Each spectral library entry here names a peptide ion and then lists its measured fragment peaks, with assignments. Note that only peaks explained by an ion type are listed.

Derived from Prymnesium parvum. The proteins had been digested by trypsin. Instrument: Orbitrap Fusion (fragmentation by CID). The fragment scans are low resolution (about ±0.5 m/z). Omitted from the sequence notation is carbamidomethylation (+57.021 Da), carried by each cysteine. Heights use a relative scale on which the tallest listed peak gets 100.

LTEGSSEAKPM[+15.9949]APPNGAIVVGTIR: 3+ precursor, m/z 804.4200
1218.58 -> I=78 b12
1099.09 -> I=45 y22(2+)
1096.65 -> I=31 y11
1034.52 -> I=51 y21(2+)
962.57 -> I=32 y19(2+)
903.43 -> I=28 b9
854.40 -> I=50 y17(2+)
819.01 -> I=26 y16(2+) or b17-H2O(2+)
792.34 -> I=38 b16(2+)
757.56 -> I=27 y7
754.86 -> I=44 y15(2+)
704.32 -> I=22 b7
658.26 -> I=25 b13(2+)
644.34 -> I=31 y6
623.97 -> I=24 y13-H2O(2+)
597.33 -> I=100 y12(2+)
547.21 -> I=31 a6
545.30 -> I=25 y5
446.33 -> I=24 y4
373.11 -> I=25 a4
Probability: 0.99